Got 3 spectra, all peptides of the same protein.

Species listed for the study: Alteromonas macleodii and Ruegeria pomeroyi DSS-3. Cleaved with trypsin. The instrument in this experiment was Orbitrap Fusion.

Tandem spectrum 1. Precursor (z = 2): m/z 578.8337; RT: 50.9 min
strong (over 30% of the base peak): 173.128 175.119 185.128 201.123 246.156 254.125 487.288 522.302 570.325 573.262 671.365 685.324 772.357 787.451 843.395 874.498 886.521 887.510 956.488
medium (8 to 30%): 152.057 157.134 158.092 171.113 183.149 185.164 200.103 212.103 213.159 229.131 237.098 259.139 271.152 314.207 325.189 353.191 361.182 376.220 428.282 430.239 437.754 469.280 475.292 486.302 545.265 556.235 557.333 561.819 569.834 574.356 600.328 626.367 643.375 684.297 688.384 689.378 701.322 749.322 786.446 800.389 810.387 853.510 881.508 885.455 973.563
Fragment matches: 175.119 = y_1; 254.125 = b_2-NH3; 570.325 = prec-NH3++; 671.365 = b_6; 787.451 = y_7; 886.521 = y_8; 688.384 = y_6; 271.152 = b_2; 469.280 = b_4; 158.092 = y_1-NH3; 557.333 = y_5; 353.191 = b_3-NH3; 569.834 = prec-H2O++; 486.302 = y_4; 853.510 = a_8; 259.139 = y_2-NH3; 881.508 = b_8; 600.328 = b_5; 643.375 = a_6
Putative peptide: NRVVMAPLTR
Certainty: 0.99
Likely interfering peptide: SLIAAQPDDAR (2+, m/z 578.80): 201.123 = b_2; 246.156 = y_2; 314.207 = b_3; 361.182 = y_3; 573.262 = y_5; 701.322 = y_6; 772.357 = y_7; 843.395 = y_8

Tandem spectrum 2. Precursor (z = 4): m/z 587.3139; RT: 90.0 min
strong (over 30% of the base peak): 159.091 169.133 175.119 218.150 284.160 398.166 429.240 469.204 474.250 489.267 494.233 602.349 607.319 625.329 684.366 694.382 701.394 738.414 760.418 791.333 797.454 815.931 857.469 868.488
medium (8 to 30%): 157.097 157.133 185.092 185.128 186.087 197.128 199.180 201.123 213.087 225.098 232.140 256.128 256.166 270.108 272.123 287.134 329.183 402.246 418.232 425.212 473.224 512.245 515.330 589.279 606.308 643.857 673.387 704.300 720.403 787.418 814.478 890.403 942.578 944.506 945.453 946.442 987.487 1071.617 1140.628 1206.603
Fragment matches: 625.329 = b_6; 738.414 = b_7; 489.267 = y_5; 607.319 = b_6-H2O; 429.240 = y_9++; 469.204 = PDGQA internal; 760.418 = y_8; 857.469 = y_9; 284.160 = PVS internal; 398.166 = PDGQ internal; 218.150 = y_2; 602.349 = y_6; 494.233 = b_5-H2O; 673.387 = y_7; 512.245 = b_5; 944.506 = y_10; 418.232 = y_4; 1140.628 = y_12; 270.108 = PDG internal; 425.212 = b_4; 720.403 = b_7-H2O; 272.123 = SPS internal; 1206.603 = b_12; 256.128 = PSA internal; 256.166 = AIA internal; 329.183 = y_3-H2O; 201.123 = b_2
Putative peptide: ISHSSLLPDGQAPVSPSAIAAEAK
Certainty: 0.99
Likely interfering peptide: MGWTSQEKLDAIVQR (3+, m/z 587.97): 175.119 = y_1; 402.246 = y_3; 515.330 = y_4; 701.394 = y_6; 814.478 = y_7; 942.578 = y_8; 1071.617 = y_9

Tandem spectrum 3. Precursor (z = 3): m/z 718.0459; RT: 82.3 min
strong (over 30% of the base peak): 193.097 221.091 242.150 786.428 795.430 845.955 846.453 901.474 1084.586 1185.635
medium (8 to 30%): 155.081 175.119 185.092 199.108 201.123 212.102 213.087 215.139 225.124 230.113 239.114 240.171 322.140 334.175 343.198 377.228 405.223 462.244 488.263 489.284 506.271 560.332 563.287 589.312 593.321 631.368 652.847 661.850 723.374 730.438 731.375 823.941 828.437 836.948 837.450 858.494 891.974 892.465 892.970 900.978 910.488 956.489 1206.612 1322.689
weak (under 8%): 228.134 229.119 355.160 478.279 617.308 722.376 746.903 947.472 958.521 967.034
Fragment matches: 1084.586 = y_9; 193.097 = a_2; 795.430 = y_14++; 221.091 = b_2; 242.150 = IQ internal; 846.453 = y_15++ iso1; 1185.635 = y_10; 901.474 = y_16-NH3++; 845.955 = y_15++; 786.428 = y_14-H2O++; 334.175 = b_3; 631.368 = y_5; 506.271 = PGIHT internal; 239.114 = HT internal; 652.847 = y_11-H2O++; 405.223 = PGIH internal; 1322.689 = y_11; 837.450 = y_15-NH3++; 661.850 = y_11++; 230.113 = QT internal; 858.494 = y_7; 212.102 = QT-H2O internal; 560.332 = y_4; 900.978 = y_16-H2O++; 730.438 = y_6; 836.948 = y_15-H2O++; 563.287 = b_5; 343.198 = IQT internal; 155.081 = PG internal; 593.321 = y_10++; 199.108 = TP internal; 746.903 = y_13++; 228.134 = QV internal; 355.160 = PEQ internal
Putative peptide: GYIQTPGIHTPEQVAAWRK
Certainty: 0.99

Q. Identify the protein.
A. NADH-dependent flavin oxidoreductase, Oye family (SPO2615, Q5LQ81, Ruegeria pomeroyi).

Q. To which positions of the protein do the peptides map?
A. NRVVMAPLTR (18-27), GYIQTPGIHTPEQVAAWRK (67-85), ISHSSLLPDGQAPVSPSAIAAEAK (107-130).

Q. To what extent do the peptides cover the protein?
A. The covered part amounts to 53 of 358 residues (15%).